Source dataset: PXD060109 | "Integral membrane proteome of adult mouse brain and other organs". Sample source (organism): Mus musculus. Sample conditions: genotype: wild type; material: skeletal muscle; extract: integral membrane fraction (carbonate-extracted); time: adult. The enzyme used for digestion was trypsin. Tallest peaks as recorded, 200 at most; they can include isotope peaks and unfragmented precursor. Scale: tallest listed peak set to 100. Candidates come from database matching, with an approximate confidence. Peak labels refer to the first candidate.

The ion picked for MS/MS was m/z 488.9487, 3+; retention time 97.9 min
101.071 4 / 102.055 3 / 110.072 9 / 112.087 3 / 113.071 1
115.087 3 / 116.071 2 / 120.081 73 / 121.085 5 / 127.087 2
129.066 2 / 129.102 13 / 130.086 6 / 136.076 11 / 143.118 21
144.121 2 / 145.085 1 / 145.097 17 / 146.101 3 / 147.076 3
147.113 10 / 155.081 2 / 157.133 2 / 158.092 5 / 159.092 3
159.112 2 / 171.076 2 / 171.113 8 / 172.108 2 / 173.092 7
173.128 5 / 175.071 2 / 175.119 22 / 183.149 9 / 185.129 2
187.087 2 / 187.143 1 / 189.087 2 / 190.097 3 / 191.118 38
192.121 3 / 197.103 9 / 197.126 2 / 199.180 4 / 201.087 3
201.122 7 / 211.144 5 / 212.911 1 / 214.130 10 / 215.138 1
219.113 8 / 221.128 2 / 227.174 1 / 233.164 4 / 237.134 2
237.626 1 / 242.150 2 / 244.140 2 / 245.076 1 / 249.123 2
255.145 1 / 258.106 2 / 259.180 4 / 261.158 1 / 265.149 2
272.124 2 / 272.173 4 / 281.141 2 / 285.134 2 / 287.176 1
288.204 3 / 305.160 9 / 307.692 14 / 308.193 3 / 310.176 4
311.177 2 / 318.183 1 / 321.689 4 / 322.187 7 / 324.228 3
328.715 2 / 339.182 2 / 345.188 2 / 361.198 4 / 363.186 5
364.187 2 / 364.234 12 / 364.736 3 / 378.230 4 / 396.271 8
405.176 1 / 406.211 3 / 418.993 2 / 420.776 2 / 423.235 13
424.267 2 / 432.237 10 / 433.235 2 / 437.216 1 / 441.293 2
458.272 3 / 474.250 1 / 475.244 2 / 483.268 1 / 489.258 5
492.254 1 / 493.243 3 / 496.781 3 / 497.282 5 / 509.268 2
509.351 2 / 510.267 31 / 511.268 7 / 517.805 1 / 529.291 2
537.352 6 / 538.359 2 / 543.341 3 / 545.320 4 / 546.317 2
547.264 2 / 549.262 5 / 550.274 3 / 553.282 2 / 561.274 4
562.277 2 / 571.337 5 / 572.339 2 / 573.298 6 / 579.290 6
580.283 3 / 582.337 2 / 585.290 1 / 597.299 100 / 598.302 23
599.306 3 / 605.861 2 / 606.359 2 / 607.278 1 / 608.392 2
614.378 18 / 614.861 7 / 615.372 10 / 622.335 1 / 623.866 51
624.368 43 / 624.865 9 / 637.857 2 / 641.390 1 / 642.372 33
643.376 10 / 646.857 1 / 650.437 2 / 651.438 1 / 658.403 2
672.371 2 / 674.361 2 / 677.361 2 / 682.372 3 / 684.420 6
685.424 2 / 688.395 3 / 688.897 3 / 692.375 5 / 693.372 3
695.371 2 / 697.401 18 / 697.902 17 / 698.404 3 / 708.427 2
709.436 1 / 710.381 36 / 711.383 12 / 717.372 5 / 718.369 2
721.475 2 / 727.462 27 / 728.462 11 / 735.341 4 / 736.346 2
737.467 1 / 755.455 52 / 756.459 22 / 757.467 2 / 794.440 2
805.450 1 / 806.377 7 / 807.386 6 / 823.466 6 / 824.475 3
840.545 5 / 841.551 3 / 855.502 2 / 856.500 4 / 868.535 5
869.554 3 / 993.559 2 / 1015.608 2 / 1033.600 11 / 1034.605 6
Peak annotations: immonium R-17 = 112.087, immonium F = 120.081, immonium F 13C = 121.085, internal-SS-28 = 147.076, y1-17 = 158.092, internal-ST-18 = 171.076, internal-LS-28 = 173.128, internal-SS = 175.071, y1 = 175.119, internal-PI-28 = 183.149, internal-ST = 189.087, a2 = 191.118, a2 13C = 192.121, internal-IL-28 = 199.180, internal-LS = 201.122, internal-PI = 211.144, internal-GR = 214.130, b2 = 219.113, internal-TF-28 = 221.128, internal-IL = 227.174, internal-TF = 249.123, b5(2+) = 265.149, y2-17 = 305.160, b6(2+) = 321.689, y2 = 322.187, internal-PIL = 324.228, internal-FGR = 361.198, b7(2+) = 378.230, y3-17 = 406.211, y3 = 423.235, internal-GRPI = 424.267, b4 = 432.237, prec-17(3+) = 483.268, y4-18 = 492.254, y4-17 = 493.243, y4 = 510.267, y4 13C = 511.268, b5 = 529.291, y5-18 = 579.290, y5 = 597.299, y5 13C = 598.302, y5 13C2 = 599.306, a6 = 614.378, y11-18(2+) = 614.861, y11(2+) = 623.866, y11(2+) 13C = 624.368, y11(2+) 13C2 = 624.865, b6 = 642.372, b6 13C = 643.376, y12-18(2+) = 688.395, y12-18(2+) 13C = 688.897, y6-18 = 692.375, y6-18 13C = 693.372, y12(2+) = 697.401, y12(2+) 13C = 697.902, y12(2+) 13C2 = 698.404, y6 = 710.381, y6 13C = 711.383, a7 = 727.462, a7 13C = 728.462, b7 = 755.455, b7 13C = 756.459, b7 13C2 = 757.467, y7-18 = 805.450, y7 = 823.466, y7 13C = 824.475, a8 = 840.545, a8 13C = 841.551, b8 = 868.535, y9 = 1033.600, y9 13C = 1034.605
Candidate: AFGRPILLSSTFR (prob. 0.99)
Precursor error: -0.4 ppm | Intensity explained: 67% | Backbone bonds with an ion: 11 of 12 | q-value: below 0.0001 | Protein match: ATP-binding cassette sub-family C member 9 (Abcc9, P70170) | Position in protein: 292-304 | Neutral mass: 1463.824 Da